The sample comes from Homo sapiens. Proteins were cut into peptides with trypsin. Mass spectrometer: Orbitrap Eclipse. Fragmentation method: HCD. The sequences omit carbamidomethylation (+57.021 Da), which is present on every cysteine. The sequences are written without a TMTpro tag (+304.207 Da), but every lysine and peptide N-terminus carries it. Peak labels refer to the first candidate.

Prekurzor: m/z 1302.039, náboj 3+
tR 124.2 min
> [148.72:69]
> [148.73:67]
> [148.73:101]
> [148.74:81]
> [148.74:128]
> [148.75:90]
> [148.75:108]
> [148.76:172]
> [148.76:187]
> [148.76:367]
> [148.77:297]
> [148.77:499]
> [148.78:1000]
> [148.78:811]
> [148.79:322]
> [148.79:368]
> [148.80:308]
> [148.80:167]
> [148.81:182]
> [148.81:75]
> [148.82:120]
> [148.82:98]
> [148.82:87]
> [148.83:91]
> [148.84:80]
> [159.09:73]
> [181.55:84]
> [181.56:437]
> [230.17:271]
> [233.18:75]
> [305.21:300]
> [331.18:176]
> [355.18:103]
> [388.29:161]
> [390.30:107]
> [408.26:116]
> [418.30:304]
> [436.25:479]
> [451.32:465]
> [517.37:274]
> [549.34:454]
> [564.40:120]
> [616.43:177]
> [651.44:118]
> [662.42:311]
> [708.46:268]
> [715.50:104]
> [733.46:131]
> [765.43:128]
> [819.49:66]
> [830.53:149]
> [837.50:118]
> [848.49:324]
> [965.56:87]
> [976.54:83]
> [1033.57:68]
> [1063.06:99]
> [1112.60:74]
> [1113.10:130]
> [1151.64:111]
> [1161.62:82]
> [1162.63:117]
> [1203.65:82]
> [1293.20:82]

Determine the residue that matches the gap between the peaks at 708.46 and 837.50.
The difference is 129.04, which corresponds to glutamate (E), residue mass 129.04.

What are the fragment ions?
159.09: imm. W, 305.21: tag ion, 408.26: a1, 436.25: b1, 451.32: y1, 549.34: b2, 564.40: y2, 651.44: y3, 662.42: b3, 708.46: y4, 733.46: b4, 819.49: y5-H2O, 837.50: y5, 848.49: b5, 965.56: y6, 976.54: b6, 1033.57: b7, 1063.06: b13 2+, 1112.60: b14 2+, 1113.10: b14 2+ 13C, 1151.64: y7, 1161.62: b8, 1162.63: b8 13C, 1203.65: b16-H2O 2+

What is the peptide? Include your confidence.
MLLADQGQSWKEEVVTVETWQEGSLK
Probability: 0.99